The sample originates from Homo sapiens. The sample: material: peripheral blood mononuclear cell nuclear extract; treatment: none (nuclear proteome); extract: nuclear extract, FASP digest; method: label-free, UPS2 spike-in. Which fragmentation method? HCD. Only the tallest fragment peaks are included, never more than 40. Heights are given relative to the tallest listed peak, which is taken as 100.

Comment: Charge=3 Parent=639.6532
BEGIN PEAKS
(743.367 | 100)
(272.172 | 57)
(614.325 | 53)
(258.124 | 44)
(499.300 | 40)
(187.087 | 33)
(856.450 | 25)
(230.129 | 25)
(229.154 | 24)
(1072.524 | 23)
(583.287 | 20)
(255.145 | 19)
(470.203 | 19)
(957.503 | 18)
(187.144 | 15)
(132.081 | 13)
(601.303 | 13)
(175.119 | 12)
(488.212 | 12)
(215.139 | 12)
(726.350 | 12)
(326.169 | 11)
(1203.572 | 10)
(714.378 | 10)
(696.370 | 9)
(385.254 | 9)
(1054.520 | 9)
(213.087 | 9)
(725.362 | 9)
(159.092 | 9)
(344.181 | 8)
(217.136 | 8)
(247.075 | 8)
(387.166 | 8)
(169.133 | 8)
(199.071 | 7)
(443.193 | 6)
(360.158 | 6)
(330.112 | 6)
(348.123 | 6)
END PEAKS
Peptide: AWETILMDTLEDNIPR (99%)
Modified residues: none
Calculated monoisotopic mass: 1915.9350 Da
Intensity explained: 86%
Backbone bonds with an ion: 14 of 15
Protein's organism: Homo sapiens
Neutral mass: 1915.938 Da
Peak assignments:
  159.092 imm(W)
  175.119 y1
  187.144 internal-TI-CO
  215.139 internal-TI
  230.129 a2
  247.075 internal-MD
  255.145 y2-NH3
  258.124 b2
  272.172 y2
  326.169 internal-ETI-H2O
  330.112 internal-MDT-H2O
  344.181 internal-ETI
  348.123 internal-MDT
  360.158 internal-LMD
  385.254 y3
  387.166 b3
  470.203 b4-H2O
  488.212 b4
  499.300 y4
  583.287 b5-H2O
  601.303 b5
  614.325 y5
  696.370 b6-H2O
  714.378 b6
  725.362 y6-H2O
  726.350 y6-NH3
  743.367 y6
  856.450 y7
  957.503 y8
  1054.520 y9-H2O
  1072.524 y9
  1203.572 y10